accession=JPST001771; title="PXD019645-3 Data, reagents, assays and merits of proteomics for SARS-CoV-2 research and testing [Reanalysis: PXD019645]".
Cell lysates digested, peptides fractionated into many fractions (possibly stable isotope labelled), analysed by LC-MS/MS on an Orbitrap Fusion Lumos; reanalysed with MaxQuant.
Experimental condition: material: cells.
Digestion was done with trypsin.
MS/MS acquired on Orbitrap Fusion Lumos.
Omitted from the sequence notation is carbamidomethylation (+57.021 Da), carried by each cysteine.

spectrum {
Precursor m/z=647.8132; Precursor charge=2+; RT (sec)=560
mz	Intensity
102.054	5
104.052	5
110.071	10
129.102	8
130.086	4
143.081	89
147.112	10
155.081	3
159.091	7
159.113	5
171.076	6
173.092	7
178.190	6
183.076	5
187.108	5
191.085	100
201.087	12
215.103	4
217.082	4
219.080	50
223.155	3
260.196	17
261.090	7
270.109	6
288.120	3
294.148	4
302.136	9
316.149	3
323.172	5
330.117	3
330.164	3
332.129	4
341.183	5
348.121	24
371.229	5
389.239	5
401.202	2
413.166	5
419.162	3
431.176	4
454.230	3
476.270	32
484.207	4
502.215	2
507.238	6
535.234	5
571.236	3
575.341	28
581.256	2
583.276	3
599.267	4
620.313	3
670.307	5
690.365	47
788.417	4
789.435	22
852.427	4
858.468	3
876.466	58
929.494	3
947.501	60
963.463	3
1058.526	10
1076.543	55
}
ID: SMEASVDVSELK [firm, 99%]
PTMs: none; Formula: C53H91N13O22S; Mass error: -0.3 ppm; Matched intensity: 76%; Cleavages seen: 10 of 11; Observed mass: 1293.612 Da
Annotation: 102.054: Imm-E, 104.052: Imm-M, 129.102: y(1)-H2O, 130.086: y(1)-NH3, 147.112: y(1), 159.113: SV-CO internal, 173.092: EA-CO internal, 183.076: EA-H2O internal, 187.108: SV internal, 191.085: a(2), 201.087: EA internal, 215.103: VD internal, 217.082: SE internal, 219.080: b(2), 260.196: y(2), 261.090: ME internal, 270.109: EAS-H2O internal, 288.120: EAS internal, 302.136: SVD internal, 316.149: VSE internal, 330.164: SEL internal, 332.129: MEA internal, 348.121: b(3), 371.229: y(3)-H2O, 389.239: y(3), 401.202: SVDV internal, 419.162: b(4), 431.176: DVSE internal, 476.270: y(4), 575.341: y(5), 690.365: y(6), 789.435: y(7), 876.466: y(8), 929.494: y(9)-H2O, 947.501: y(9), 1058.526: y(10)-H2O, 1076.543: y(10)